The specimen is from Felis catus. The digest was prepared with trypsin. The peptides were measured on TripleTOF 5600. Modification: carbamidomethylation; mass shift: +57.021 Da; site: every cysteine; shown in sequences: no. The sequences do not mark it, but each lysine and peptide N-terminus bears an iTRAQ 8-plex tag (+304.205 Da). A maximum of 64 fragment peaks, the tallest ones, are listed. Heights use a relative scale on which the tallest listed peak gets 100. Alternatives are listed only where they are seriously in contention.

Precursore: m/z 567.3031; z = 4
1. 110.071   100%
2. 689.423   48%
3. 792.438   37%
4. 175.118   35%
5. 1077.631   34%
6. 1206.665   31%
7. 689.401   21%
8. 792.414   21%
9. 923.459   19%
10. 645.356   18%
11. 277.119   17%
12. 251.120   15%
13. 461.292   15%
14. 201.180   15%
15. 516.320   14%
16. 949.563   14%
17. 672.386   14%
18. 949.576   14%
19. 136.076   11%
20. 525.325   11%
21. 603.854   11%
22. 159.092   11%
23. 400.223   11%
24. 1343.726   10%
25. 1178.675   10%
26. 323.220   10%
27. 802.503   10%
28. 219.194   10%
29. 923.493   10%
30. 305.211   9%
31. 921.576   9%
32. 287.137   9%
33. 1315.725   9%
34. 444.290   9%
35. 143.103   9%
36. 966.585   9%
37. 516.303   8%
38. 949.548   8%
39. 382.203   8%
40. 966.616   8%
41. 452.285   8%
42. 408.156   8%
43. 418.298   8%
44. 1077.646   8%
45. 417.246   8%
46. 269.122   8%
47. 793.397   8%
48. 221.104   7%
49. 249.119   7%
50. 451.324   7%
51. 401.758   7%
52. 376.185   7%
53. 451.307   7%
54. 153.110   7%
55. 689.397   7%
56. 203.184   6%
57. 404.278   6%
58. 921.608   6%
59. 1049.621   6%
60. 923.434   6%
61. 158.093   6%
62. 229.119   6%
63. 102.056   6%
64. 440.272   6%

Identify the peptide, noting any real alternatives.
RLDLFQEHMFEVLER - firm

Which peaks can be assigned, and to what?
m/z 102.056: immonium E
m/z 110.071: immonium H
m/z 158.093: y(1)-NH3
m/z 175.118: y(1)
m/z 229.119: int(LD)
m/z 277.119: int(FE)
m/z 287.137: y(2)-NH3
m/z 305.211: tag ion
m/z 376.185: int(DLF)
m/z 400.223: y(3)-NH3
m/z 401.758: b(4)++
m/z 408.156: int(MFE)
m/z 417.246: y(3)
m/z 516.320: y(4)
m/z 603.854: b(7)++
m/z 645.356: y(5)
m/z 672.386: b(8)++
m/z 689.423: b(3)
m/z 792.414: y(6)
m/z 802.503: b(4)
m/z 921.576: a(5)
m/z 923.459: y(7)
m/z 949.576: b(5)
m/z 1077.631: b(6)
m/z 1178.675: a(7)
m/z 1206.665: b(7)
m/z 1343.726: b(8)